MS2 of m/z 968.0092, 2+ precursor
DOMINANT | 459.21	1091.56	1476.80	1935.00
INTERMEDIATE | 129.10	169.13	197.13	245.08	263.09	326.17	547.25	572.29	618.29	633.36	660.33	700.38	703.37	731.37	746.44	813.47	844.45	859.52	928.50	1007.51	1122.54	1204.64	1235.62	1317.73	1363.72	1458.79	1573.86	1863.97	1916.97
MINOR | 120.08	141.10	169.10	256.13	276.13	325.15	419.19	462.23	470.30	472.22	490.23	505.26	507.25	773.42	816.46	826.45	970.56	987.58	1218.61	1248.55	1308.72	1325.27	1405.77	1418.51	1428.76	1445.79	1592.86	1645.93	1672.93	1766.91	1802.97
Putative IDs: {"APSSFQLLYDLKLPVED": 0.99}
Error: +0.1 ppm
Explained intensity: 85%
Cleavages seen: 15 of 16
Protein match: C-1-tetrahydrofolate synthase, cytoplasmic (MTHFD1, A4FUD0)
Location: 808-824
Organism: Bos taurus
Stretches of unproven order: E16-D17
Annotation: 120.08 (imm(F)) | 141.10 (a2) | 169.10 (b2) | 169.13 (int(PV-CO)) | 197.13 (int(PV)) | 245.08 (y2-H2O) | 256.13 (b3) | 263.09 (y2) | 276.13 (int(FQ)) | 325.15 (b4-H2O) | 326.17 (int(PVE)) | 419.19 (int(PSSF)) | 459.21 (y4) | 462.23 (a5) | 470.30 (int(DLKL)) | 472.22 (b5-H2O) | 490.23 (b5) | 505.26 (int(LLYD)) | 547.25 (int(PSSFQ)) | 572.29 (y5) | 618.29 (b6) | 660.33 (int(PSSFQL)) | 700.38 (y6) | 703.37 (a7) | 731.37 (b7) | 813.47 (y7) | 816.46 (a8) | 826.45 (b8-H2O) | 844.45 (b8) | 928.50 (y8) | 1007.51 (b9) | 1091.56 (y9) | 1122.54 (b10) | 1204.64 (y10) | 1218.61 (b11-NH3) | 1235.62 (b11) | 1317.73 (y11) | 1363.72 (b12) | 1428.76 (y12-NH3) | 1445.79 (y12) | 1458.79 (b13-H2O) | 1476.80 (b13) | 1573.86 (b14) | 1592.86 (y13) | 1672.93 (b15) | 1766.91 (y15) | 1863.97 (y16) | 1935.00 (precursor)

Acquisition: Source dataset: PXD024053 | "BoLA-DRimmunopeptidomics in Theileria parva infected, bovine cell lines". The biological source of the sample is Bos taurus. Immunopeptidomics of Theileria parva-infected bovine lymphocyte cell lines with defined BoLA genotypes, to identify parasite peptides presented by BoLA-I and BoLA-DR as candidate T-cell antigens. These runs hold BoLA-DR (ILA-21) eluted peptides from individual cell lines, split into pooled odd and even HPLC fractions. These are peptides measured without any protease digest.